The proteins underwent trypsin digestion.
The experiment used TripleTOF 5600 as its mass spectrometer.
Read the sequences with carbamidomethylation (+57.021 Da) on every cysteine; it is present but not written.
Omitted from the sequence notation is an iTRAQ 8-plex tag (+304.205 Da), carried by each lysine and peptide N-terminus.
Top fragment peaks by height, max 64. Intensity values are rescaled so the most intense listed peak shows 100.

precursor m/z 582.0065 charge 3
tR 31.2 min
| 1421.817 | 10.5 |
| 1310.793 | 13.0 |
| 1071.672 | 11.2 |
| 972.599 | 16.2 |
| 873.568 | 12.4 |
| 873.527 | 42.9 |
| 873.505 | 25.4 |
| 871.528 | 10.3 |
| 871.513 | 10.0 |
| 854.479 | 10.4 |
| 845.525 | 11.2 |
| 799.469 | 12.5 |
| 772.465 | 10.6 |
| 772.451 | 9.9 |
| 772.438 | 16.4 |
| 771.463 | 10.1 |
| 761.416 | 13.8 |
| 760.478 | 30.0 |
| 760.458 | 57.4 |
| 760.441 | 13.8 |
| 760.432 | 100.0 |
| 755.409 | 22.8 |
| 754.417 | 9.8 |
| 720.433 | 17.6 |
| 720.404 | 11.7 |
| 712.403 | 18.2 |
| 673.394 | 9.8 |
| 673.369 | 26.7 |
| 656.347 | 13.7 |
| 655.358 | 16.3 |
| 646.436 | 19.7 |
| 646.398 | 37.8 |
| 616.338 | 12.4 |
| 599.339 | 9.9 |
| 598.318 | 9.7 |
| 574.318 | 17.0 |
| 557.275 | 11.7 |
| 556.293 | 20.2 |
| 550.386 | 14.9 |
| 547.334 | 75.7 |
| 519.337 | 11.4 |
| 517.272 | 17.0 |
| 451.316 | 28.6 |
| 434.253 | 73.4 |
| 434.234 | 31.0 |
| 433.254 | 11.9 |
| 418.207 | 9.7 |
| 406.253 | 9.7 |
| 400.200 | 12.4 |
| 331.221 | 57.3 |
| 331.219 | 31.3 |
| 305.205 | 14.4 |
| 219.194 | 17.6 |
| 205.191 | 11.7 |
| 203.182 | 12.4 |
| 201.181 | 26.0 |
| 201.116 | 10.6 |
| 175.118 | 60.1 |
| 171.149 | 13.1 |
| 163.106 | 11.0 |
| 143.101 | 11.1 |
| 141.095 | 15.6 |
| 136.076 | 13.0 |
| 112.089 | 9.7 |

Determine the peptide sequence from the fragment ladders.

The precursor, m/z 582.0065 with charge state 3+, has neutral mass 1742.998 Da.

y ions read from the C-terminal end; the starting point is water plus a proton (19.018):
y1 175.118: +156.100 = R
y2 331.221: +156.103 = R
y? 574.318: +243.097 = maybe D + Q, or E + N, or G + W; order not shown
y? 673.369: +99.051 = V
y? 772.438: +99.069 = V
y? 871.513: +99.075 = V
y? 1310.793: +439.280 = a gap that this step does not resolve
Final y -> MH+: 433.21 = E with the terminal +304.21

b ladder as read from the N-terminus, with a proton (1.007) as the base:
b1 434.253: +433.246 = E with the terminal +304.21
b2 547.334: +113.081 = L/I
b3 646.398: +99.064 = V
b4 760.458: +114.060 = N
b5 873.527: +113.069 = L/I
b6 972.599: +99.072 = V
b7 1071.672: +99.073 = V

These singly charged ions give only part of the sequence: ELVNLVVV(243.097 Da)RR. Leu and Ile weigh the same, so both are written L.

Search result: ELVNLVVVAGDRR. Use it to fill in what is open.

- AGD: calculated 243.086, observed 243.097
The whole peptide comes to 1743.031 Da, against 1742.998 measured.

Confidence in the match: very strong, 99%
Peak assignments: 547.33: b2, 434.25: b1, 175.12: y1, 760.46: b4, 331.22: y2, 873.53: b5, 646.40: b3, 673.37: y6, 755.41: y7-NH3, 556.29: y5-H2O, 574.32: y5, 772.44: y7, 655.36: y6-H2O, 972.60: b6, 656.35: y6-NH3, 1310.79: y12, 557.28: y5-NH3, 519.34: a2, 1071.67: b7, 845.53: a5, 854.48: y8-NH3, 871.51: y8, 599.34: y11++, 754.42: y7-H2O, 112.09: R-NH3 immonium, 406.25: a1